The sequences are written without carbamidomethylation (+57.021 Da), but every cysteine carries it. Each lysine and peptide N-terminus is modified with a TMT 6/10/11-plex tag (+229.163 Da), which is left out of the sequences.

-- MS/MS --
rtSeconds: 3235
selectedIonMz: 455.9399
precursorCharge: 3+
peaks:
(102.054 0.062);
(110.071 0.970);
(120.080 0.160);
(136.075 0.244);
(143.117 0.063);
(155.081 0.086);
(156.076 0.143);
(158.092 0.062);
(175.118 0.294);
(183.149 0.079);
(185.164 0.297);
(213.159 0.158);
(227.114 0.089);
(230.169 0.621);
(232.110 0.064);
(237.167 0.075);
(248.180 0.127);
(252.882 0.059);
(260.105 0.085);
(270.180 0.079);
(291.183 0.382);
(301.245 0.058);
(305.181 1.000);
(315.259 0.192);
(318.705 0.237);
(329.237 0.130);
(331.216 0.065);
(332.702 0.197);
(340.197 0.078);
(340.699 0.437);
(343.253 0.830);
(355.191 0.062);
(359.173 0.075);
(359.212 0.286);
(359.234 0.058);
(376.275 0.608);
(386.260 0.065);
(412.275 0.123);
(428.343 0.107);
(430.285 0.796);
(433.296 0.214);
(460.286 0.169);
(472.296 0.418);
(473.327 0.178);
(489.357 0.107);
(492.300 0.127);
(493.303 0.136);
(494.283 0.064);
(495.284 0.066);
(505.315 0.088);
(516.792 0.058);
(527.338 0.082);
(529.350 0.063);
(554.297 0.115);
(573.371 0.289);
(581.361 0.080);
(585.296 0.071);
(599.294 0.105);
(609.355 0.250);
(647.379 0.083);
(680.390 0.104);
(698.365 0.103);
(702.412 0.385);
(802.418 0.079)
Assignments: immonium H = 110.071; b1 = 343.253; b2 = 430.285; whole tag = 230.169; y6 = 702.412; y1 = 175.118; y5 = 573.371; b4++ = 332.702; a1 = 315.259; y4 = 460.286; b2-H2O = 412.275; b3 = 527.338; b7-H2O++ = 495.284; immonium E = 102.054; y1-NH3 = 158.092
Call: LSPHELTALR (prob. 0.99)
Calculated mass: 1364.7979 Da | Mass error: -0.0 ppm | Matched intensity: 39% | Cleavages seen: 7 of 9 | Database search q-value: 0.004

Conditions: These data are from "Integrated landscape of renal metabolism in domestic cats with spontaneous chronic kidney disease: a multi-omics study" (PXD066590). Sample from Felis catus. Cleaved with trypsin. Data acquired on Orbitrap Fusion Lumos.